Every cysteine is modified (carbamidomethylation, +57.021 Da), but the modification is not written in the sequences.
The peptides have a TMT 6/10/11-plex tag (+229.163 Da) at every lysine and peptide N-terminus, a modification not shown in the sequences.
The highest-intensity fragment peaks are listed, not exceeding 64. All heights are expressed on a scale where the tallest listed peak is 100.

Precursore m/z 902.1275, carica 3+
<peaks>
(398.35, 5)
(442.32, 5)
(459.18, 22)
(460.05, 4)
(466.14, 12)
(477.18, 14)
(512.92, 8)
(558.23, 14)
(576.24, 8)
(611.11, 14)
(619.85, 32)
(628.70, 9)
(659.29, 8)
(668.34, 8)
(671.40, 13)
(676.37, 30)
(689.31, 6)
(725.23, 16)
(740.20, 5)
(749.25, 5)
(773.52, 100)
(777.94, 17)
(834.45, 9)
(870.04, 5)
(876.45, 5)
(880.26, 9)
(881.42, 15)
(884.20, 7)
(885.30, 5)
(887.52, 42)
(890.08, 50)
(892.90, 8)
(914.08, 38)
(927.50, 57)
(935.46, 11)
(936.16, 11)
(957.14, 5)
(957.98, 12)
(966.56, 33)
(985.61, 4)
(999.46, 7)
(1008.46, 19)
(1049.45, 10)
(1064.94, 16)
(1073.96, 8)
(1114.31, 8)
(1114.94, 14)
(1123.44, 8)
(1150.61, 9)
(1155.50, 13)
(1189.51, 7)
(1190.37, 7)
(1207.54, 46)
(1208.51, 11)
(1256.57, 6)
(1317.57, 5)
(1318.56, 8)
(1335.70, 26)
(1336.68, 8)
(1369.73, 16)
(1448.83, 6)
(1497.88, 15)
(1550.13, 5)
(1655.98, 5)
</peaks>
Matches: no confident match
Measured neutral mass: 2703.361 Da

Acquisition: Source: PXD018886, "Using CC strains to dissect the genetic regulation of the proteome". Taxonomy: Mus musculus. Recorded for this sample: material: liver; strain: Collaborative Cross inbred strains (mixed); mixed: 10 Collaborative Cross mice of both sexes plus pooled reference channel. Proteins were proteolysed with trypsin. Run on Orbitrap Fusion Lumos, fragmented with CID. Fragment masses are of low resolution, good to about 0.5 m/z.